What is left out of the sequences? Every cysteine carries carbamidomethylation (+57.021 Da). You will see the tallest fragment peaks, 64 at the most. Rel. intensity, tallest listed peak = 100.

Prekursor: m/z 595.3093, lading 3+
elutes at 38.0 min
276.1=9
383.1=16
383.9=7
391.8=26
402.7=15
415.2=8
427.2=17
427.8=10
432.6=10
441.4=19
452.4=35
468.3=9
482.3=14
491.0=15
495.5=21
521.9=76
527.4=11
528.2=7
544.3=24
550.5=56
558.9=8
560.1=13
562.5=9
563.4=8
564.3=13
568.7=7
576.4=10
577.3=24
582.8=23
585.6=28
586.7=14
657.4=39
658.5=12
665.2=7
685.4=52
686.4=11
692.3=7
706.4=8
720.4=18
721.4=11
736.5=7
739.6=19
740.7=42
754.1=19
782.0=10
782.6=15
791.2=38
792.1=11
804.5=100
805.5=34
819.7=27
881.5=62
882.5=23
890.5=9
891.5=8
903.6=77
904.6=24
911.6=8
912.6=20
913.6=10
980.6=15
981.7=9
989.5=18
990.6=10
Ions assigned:
mz,ion
415.2,y3 +HMK
544.3,y4 +E
657.4,y5 +L
804.5,y6 +F
402.7,y6 2+
903.6,y7 +V
452.4,y7 2+
550.5,y9 2+ +PV
665.2,y11 2+ +ND
685.4,b6
391.8,b7 2+ +P
881.5,b8 +V
441.4,b8 2+
980.6,b9 +V
491.0,b9 2+
564.3,b10 2+ +F
754.1,b13 2+ +LEH
819.7,b14 2+ +M
658.5,y5 M+1
686.4,b6 M+1
805.5,y6 M+1
882.5,b8 M+1
904.6,y7 M+1
981.7,b9 M+1
Best candidate: AIRDNDPVVFLEHMK
Confidence: very high
Other possibilities: nothing close
Modified residues: none; Precursor error: -1.5 ppm; Bond coverage: 10 of 14; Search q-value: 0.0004; Protein match: Pyruvate dehydrogenase E1 component subunit beta (pdhB, P21882); Organism: Bacillus subtilis; Neutral mass: 1782.906 Da

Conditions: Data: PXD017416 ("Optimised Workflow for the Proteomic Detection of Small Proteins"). The sample is from Bacillus subtilis subsp. subtilis str. 168. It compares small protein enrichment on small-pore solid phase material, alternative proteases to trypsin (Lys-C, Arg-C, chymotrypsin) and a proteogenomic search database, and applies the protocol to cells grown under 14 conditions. Digestion was done with trypsin. Spectra were acquired by CID fragmentation. The fragment scans are low resolution (about ±0.5 m/z).